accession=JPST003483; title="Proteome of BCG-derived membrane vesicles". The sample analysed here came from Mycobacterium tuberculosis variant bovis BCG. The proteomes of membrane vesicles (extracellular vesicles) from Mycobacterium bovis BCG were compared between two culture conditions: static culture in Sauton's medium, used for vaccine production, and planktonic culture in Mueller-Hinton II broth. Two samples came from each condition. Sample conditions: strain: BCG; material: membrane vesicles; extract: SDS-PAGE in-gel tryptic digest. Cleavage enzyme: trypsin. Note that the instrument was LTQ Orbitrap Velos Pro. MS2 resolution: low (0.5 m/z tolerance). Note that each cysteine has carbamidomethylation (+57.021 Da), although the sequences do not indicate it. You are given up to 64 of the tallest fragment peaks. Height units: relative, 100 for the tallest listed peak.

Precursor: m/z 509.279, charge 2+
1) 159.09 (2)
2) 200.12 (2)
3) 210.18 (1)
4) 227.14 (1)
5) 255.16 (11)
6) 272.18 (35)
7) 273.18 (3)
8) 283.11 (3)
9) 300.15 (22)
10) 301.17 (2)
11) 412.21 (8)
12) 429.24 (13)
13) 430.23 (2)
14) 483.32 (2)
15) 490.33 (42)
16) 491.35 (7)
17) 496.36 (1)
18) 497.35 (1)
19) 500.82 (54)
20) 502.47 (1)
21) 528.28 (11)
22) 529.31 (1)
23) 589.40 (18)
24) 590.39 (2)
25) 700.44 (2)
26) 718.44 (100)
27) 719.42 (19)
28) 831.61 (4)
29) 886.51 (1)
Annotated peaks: 272.18 -> a2, 283.11 -> b2-NH3, 300.15 -> b2, 412.21 -> b3-NH3, 429.24 -> b3, 430.23 -> b3 iso1, 490.33 -> y4, 491.35 -> y4 iso1, 528.28 -> b4, 529.31 -> b4 iso1, 589.40 -> y5, 590.39 -> y5 iso1, 700.44 -> y6-H2O, 718.44 -> y6, 719.42 -> y6 iso1, 831.61 -> y7
Peptide matches:
1. WIEVPFAR: 0.99
PTMs: none
Calculated monoisotopic mass: 1016.5444 Da
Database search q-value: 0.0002
Precursor neutral mass: 1016.543 Da
Order not fixed by the main ion series: P5-R8